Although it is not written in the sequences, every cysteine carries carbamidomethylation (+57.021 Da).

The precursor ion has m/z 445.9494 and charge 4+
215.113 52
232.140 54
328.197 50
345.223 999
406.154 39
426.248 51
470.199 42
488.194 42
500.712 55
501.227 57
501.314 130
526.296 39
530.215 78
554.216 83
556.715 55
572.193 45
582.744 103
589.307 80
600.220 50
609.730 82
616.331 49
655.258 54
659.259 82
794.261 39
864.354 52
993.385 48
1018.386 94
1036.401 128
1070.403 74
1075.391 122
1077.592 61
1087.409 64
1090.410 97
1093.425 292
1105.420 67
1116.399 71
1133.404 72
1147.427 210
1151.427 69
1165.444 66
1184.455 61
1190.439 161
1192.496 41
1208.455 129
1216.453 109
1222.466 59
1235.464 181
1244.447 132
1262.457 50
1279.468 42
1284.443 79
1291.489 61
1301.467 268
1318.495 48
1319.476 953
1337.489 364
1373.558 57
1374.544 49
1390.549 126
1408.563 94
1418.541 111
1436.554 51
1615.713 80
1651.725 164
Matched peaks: {"y2-NH3": 215.113, "y2": 232.140, "y3-NH3": 328.197, "y3": 345.223, "b10-H2O": 1319.476, "b10": 1337.489, "a11": 1408.563, "b11-H2O": 1418.541, "b11": 1436.554, "y13": 1651.725}
Call: EQEDCWENFVVLGR [favoured, 75%]; or something unlisted [outside chance, 25%]
Precursor neutral mass: 1779.768 Da

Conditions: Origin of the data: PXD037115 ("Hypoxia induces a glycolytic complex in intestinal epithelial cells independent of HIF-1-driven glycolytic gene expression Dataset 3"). Organism of origin: Homo sapiens. Sample details: strain: Caco-2; material: cells. Enzymatic digestion was performed using trypsin. Spectra were acquired on Q Exactive. These are deconvoluted peaks, so an ion of higher charge, the precursor included, can appear at its 1+ m/z.